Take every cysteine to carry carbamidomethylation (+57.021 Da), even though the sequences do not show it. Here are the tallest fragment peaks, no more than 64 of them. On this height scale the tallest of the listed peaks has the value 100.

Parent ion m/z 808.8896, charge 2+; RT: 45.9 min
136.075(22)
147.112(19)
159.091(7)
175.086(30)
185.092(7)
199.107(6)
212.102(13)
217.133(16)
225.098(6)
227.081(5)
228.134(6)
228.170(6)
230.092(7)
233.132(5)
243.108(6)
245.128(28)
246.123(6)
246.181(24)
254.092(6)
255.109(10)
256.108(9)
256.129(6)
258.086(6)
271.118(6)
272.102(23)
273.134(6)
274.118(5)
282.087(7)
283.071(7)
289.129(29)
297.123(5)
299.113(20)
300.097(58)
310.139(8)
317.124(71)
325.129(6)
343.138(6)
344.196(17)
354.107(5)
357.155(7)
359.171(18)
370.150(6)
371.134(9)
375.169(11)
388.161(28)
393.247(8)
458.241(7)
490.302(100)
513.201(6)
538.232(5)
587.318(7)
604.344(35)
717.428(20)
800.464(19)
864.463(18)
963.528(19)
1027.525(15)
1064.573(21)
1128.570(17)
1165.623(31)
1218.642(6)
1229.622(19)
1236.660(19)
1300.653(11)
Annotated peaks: 147.112 (y1), 246.181 (y2), 393.247 (y3), 490.302 (y4), 604.344 (y5), 717.428 (y6), 864.463 (y7), 1027.525 (y8), 1128.570 (y9), 1229.622 (y10), 1300.653 (y11), 317.124 (b2), 388.161 (b3), 228.170 (y2-H2O), 587.318 (y5-NH3), 800.464 (y7-CH4SO), 963.528 (y8-CH4SO), 1064.573 (y9-CH4SO), 1165.623 (y10-CH4SO), 1236.660 (y11-CH4SO), 299.113 (b2-H2O), 300.097 (b2-NH3), 370.150 (b3-H2O), 371.134 (b3-NH3), 289.129 (a2), 212.102 (NP internal), 217.133 (PF-CO internal), 228.134 (IN internal), 245.128 (PF internal), 246.123 (W[Oxidation]A-CO internal), 274.118 (W[Oxidation]A internal), 344.196 (PFV internal), 359.171 (NPF internal), 375.169 (M[Oxidation]IN internal), 458.241 (NPFV internal), 513.201 (TTYM[Oxidation] internal), 538.232 (YM[Oxidation]IN internal), 136.075 (immonium Y), 159.091 (immonium W)
Peptide: NW[Oxidation]ATTYM[Oxidation]INPFVK
Assignment confidence: 75%
Neutral mass: 1615.765 Da

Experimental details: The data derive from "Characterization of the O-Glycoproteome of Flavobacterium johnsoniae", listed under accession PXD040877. Sample: Flavobacterium johnsoniae UW101. Recorded for this sample: strain: UW101; extract: SDS-PAGE gel bands, trypsin digest. The proteins were cleaved with trypsin. The instrument used was Orbitrap Fusion Lumos.